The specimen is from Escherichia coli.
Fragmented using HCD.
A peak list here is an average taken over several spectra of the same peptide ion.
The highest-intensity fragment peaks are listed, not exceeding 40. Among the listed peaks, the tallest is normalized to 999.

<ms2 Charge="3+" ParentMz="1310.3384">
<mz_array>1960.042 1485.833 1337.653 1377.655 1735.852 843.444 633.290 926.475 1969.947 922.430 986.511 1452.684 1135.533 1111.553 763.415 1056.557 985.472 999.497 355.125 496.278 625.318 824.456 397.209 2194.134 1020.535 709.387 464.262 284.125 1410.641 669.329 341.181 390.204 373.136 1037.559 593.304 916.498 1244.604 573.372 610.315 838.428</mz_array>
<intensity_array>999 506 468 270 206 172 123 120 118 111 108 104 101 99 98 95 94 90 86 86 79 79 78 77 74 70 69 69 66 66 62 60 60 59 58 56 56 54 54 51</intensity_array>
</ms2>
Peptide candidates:
1. VLDVPYLLSIQLDSFQKFIEQDPEGQYGLEAAFR [0.60]
Fragment annotation:
m/z 284.13: internal-PEG
m/z 355.13: internal-EQD-H2O
m/z 373.14: internal-EQD
m/z 390.20: internal-FIE
m/z 464.26: y4
m/z 593.30: y5
m/z 669.33: y12++
m/z 763.42: y7
m/z 926.48: y8
m/z 985.47: y17++
m/z 1111.55: y10
m/z 1337.65: y12
m/z 1452.68: y13
m/z 1969.95: y17